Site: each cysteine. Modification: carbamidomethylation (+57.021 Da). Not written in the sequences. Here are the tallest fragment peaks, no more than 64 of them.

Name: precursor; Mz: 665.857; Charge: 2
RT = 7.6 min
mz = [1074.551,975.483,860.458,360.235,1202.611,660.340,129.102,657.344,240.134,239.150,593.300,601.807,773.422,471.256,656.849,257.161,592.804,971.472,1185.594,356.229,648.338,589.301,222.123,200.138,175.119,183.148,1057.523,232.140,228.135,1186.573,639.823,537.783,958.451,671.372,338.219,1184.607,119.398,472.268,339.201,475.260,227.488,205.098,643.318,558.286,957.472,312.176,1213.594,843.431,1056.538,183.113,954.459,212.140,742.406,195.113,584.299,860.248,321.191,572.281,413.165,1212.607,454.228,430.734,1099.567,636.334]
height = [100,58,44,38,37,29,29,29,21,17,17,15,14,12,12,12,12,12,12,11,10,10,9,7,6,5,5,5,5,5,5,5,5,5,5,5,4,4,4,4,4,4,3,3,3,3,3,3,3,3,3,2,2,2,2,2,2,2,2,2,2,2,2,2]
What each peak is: y1 = 175.119, int QV-CO = 200.138, int QV = 228.135, y2 = 232.140, b2-H2O = 239.150, b2-NH3 = 240.134, b2 = 257.161, b3-H2O = 338.219, b3-NH3 = 339.201, b3 = 356.229, y3 = 360.235, y8^2 = 430.734, b4-NH3 = 454.228, b4 = 471.256, y4 = 475.260, y10^2 = 537.783, b5 = 558.286, y5-NH3 = 572.281, y5 = 589.301, y11-H2O^2 = 592.804, y11-NH3^2 = 593.300, y11^2 = 601.807, y6-NH3 = 643.318, precursor-H2O^2 = 656.849, precursor-NH3^2 = 657.344, y6 = 660.340, b6 = 671.372, b7 = 742.406, y7 = 773.422, y8-NH3 = 843.431, y8 = 860.458, b9-NH3 = 954.459, y9-H2O = 957.472, y9-NH3 = 958.451, b9 = 971.472, y9 = 975.483, y10-H2O = 1056.538, y10-NH3 = 1057.523, y10 = 1074.551, b10 = 1099.567, y11-H2O = 1184.607, y11-NH3 = 1185.594, y11 = 1202.611
Best match: KQVDSLANDKGR
Estimated probability: 0.99
Formula: C54H95N19O20
Calculated monoisotopic mass: 1329.7001 Da
Matched intensity: 85%
Backbone bonds with an ion: 11 of 11
Species: Bos taurus
Order taken from the database: none

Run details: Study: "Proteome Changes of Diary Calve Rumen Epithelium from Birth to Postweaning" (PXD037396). The origin of the sample is Bos taurus. Sample details: strain: Holstein; material: rumen epithelium. Cleavage enzyme: trypsin. Acquisition: HCD on Q Exactive HF.